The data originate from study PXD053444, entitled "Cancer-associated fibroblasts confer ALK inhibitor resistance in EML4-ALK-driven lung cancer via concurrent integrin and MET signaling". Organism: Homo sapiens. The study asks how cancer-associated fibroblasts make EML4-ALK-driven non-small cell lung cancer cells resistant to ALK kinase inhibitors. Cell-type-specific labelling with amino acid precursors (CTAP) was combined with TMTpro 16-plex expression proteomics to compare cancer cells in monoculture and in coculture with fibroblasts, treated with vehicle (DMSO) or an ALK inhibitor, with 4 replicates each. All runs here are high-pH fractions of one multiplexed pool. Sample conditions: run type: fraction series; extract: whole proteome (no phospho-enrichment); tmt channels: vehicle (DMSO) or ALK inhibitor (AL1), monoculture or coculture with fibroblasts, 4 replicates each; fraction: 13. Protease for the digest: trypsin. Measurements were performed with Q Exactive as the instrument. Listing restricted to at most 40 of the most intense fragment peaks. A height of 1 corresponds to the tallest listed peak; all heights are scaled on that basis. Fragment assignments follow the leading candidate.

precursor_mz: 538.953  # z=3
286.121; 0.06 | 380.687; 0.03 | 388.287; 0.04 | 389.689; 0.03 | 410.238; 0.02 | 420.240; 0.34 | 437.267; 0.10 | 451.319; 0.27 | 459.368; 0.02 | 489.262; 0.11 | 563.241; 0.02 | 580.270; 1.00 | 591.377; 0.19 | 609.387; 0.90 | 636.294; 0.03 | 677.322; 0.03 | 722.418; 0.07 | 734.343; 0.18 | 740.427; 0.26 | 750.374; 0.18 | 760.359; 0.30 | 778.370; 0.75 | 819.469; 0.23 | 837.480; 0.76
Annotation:
y1 +K[+304.2071] 451.319
y3 +GT 609.387
y4 +M 740.427
y5 +P 837.480
b1 +[+304.2071]-D 420.240
b2 +C[+57.0215] 580.270
b3 +P 677.322
b4 +T 778.370
y3-H2O 591.377
y4-H2O 722.418
y5-H2O 819.469
y5-H2O++ 410.238
b4-H2O 760.359
a4 750.374
int(PMG) 286.121
Top candidate: [+304.2071]-DC[+57.0215]PTPMGTK[+304.2071] (confident, 99%)
Molecular formula: C56[13C]14H117N13[15N]4O21S2
Share of listed intensity explained: 90%
Protein match: Prostaglandin G/H synthase 1 (PTGS1, P23219)
Organism: Homo sapiens
Neutral mass: 1613.837 Da